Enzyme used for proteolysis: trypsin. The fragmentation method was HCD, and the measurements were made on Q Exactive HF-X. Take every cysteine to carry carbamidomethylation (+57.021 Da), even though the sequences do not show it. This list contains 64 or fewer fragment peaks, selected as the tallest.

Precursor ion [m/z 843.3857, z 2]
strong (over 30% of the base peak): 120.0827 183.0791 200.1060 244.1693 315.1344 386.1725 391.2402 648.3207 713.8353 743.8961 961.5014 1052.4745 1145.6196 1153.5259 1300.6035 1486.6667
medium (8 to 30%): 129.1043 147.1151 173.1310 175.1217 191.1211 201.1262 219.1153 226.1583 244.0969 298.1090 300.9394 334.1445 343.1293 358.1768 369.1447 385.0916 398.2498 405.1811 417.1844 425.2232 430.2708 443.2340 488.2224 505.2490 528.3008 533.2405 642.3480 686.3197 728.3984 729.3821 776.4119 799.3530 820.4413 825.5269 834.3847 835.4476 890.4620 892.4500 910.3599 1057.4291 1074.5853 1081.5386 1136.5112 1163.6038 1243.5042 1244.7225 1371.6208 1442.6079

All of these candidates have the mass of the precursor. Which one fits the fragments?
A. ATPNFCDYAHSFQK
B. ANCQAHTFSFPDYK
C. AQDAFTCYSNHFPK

C. Counting the matched b and y ions gives 1 for A, 1 for B and 16 for C.

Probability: 99%
Ion assignments: 120.0827 -> immonium F, 129.1043 -> y1-H2O, 147.1151 -> y1, 183.0791 -> b2-NH3, 191.1211 -> internal-AF-CO, 200.1060 -> b2, 219.1153 -> internal-AF, 226.1583 -> y2-H2O, 244.0969 -> internal-QD, 244.1693 -> y2, 298.1090 -> b3-NH3, 315.1344 -> b3, 334.1445 -> internal-DAF, 358.1768 -> a4, 369.1447 -> b4-NH3, 386.1725 -> b4, 391.2402 -> y3, 505.2490 -> a5, 528.3008 -> y4, 533.2405 -> b5, 642.3480 -> y5, 686.3197 -> y11++, 729.3821 -> y6, 799.3530 -> y13-NH3++, 834.3847 -> prec-H2O++, 892.4500 -> y7, 1052.4745 -> y8, 1136.5112 -> y9-NH3, 1153.5259 -> y9, 1300.6035 -> y10, 1442.6079 -> b12, 1486.6667 -> y12